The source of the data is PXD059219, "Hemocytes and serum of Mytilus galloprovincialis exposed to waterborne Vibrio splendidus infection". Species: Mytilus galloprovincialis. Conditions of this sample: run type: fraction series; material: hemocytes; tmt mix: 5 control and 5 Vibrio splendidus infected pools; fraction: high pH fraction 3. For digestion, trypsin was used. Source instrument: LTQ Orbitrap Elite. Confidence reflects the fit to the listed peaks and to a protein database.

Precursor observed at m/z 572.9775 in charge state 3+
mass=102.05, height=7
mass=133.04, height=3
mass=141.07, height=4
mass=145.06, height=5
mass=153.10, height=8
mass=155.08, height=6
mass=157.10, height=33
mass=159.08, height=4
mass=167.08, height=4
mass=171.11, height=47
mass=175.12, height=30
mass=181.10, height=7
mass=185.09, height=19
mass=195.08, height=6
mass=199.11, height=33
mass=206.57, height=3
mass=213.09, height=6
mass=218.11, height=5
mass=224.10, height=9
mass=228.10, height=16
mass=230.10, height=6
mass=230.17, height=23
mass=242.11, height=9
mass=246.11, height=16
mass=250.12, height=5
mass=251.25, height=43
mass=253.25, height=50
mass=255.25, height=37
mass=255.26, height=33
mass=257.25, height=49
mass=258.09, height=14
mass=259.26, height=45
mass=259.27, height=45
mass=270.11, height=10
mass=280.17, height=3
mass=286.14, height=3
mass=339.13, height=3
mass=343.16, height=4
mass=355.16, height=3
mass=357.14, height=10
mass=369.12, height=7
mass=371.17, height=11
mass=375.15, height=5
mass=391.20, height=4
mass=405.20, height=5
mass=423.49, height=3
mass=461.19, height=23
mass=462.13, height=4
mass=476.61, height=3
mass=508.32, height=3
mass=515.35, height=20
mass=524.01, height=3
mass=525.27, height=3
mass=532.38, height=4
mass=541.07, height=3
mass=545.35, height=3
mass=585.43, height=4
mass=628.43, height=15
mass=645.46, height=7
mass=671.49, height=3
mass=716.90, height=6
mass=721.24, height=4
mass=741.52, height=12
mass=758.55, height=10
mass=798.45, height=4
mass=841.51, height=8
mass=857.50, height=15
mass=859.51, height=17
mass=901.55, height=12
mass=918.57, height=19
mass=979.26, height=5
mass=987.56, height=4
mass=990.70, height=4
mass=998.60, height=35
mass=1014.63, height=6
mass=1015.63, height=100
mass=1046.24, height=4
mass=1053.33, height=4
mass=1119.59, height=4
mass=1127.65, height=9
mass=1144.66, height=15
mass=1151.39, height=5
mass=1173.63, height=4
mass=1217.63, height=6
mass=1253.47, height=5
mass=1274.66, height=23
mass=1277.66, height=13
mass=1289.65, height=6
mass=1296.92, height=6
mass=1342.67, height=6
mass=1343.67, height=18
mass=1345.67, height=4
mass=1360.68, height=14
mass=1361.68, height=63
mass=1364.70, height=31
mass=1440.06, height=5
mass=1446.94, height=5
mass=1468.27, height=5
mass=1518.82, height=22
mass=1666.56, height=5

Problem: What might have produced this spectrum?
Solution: TPSGTEEPC[Carbamidomethyl]LLK[TMT6plex]R [99%]

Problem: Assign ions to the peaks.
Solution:
102.05  immonium E
133.04  immonium C(cam)
171.11  a2
175.12  y1
181.10  b2-H2O
199.11  b2
224.10  internal PSG-H2O
228.10  internal SGT-H2O
230.17  whole tag
242.11  internal PSG
246.11  internal SGT
286.14  b3
343.16  b4
371.17  internal PC[Carbamidomethyl]L
375.15  internal SGTE
508.32  y6++
515.35  y2-NH3
532.38  y2
628.43  y3-NH3
645.46  y3
741.52  y4-NH3
758.55  y4
841.51  internal PC[Carbamidomethyl]LLK[TMT6plex]
901.55  y5-NH3
918.57  y5
998.60  y6-NH3
1015.63  y6
1127.65  y7-NH3
1518.82  y11

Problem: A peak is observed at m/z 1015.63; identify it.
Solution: Assignment for m/z 1015.63: y6, i.e. the last 6 residues (PCLLKR), charge 1+.